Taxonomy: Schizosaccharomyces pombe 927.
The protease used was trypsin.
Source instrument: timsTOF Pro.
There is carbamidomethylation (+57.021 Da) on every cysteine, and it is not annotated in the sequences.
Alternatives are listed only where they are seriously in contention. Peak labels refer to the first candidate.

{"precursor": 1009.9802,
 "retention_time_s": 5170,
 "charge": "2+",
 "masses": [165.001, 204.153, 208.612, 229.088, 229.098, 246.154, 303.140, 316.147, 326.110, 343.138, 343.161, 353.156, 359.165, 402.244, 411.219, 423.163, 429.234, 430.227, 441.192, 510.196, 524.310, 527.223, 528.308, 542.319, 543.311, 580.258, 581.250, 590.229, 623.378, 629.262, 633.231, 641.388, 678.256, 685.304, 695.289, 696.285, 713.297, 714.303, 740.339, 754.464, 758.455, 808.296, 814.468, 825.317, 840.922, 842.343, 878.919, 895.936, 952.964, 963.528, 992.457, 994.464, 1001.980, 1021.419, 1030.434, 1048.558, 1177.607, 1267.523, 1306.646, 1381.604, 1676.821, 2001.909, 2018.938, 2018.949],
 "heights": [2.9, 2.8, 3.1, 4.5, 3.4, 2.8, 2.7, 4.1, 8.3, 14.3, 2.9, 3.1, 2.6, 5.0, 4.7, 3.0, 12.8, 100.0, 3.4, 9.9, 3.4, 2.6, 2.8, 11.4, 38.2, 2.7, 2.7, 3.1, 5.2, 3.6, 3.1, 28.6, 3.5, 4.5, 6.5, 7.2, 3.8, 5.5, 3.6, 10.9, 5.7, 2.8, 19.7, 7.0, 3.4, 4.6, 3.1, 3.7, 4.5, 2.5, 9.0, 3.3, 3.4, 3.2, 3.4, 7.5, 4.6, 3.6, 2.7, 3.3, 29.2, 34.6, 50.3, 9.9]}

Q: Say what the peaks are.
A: y4 (430.23), y5 +L (543.31), y8 +GTL (814.47), y10 +SF (1048.56), y11 +E (1177.61), y12 +E (1306.65), y15 +PSW (1676.82), y16^2 +N (895.94), y17^2 +N (952.96), b3 +NNN (343.14), b5 +PS (527.22), b6 +W (713.30), b7 +E (842.34), y3-NH3 (316.15), b3-NH3 (326.11), b4-NH3 (423.16), b5-NH3 (510.20), b6-H2O (695.29), b6-NH3 (696.29), b7-NH3 (825.32), a6 (685.30), precursor (2018.95)

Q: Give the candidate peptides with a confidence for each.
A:
- NNNPSWEESFGTLLPEGK (confidence 99%)

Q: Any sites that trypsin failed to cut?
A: None were missed.

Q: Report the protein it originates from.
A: Uncharacterized protein PYUK71.03c (SPAPYUK71.03c, Q9UT00), residues 613 to 630.

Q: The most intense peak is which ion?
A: m/z 430.227 is assigned as y4, that is, the last 4 residues (PEGK), charge 1+.